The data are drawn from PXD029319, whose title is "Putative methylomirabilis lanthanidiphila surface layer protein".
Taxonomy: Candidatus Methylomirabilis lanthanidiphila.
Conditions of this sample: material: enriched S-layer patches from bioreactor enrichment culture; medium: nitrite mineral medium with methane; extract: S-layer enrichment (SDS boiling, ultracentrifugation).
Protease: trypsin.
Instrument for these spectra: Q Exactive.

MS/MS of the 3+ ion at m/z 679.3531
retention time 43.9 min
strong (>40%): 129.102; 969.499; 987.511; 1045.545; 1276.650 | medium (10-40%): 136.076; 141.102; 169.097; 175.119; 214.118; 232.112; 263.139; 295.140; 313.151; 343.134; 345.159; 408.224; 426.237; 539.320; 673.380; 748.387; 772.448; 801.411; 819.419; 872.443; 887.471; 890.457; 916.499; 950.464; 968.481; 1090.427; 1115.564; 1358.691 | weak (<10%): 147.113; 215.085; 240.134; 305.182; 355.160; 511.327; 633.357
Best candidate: not identified